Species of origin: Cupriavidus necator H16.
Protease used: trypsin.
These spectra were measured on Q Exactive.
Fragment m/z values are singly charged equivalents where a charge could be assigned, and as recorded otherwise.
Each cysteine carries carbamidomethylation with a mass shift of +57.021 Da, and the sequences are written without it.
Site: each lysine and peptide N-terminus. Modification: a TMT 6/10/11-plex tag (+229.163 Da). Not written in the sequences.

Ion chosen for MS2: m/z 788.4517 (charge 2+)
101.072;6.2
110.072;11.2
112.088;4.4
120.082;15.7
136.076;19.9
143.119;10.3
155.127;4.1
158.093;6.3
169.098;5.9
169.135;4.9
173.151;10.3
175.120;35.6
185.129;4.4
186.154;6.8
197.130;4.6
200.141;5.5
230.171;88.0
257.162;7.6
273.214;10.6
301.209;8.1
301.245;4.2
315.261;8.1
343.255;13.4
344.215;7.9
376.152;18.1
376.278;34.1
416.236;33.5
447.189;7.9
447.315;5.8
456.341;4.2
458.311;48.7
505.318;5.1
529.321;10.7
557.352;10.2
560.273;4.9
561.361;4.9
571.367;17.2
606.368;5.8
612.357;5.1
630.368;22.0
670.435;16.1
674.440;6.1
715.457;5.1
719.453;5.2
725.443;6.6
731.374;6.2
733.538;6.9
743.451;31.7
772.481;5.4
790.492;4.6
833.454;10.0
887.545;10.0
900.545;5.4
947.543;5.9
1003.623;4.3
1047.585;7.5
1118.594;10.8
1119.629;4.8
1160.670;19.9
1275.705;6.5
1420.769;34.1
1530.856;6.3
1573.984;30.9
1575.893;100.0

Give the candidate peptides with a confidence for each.
* ADLTLPYDALVR (confident, 99%)

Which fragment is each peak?
- 112.088: immonium R-NH3
- 136.076: immonium Y
- 158.093: y1-NH3
- 175.120: y1
- 230.171: intact tag
- 257.162: y2-NH3
- 273.214: a1
- 301.209: b1
- 376.152: PYD internal
- 416.236: b2
- 447.189: PYDA internal
- 458.311: y4
- 529.321: b3
- 560.273: PYDAL internal
- 612.357: b4-H2O
- 630.368: b4
- 715.457: a5
- 725.443: b5-H2O
- 743.451: b5
- 833.454: y7
- 1047.585: y9
- 1118.594: b8
- 1160.670: y10
- 1275.705: y11
- 1575.893: precursor

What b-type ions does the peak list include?
b1, b2, b3, b4, b5 and b8.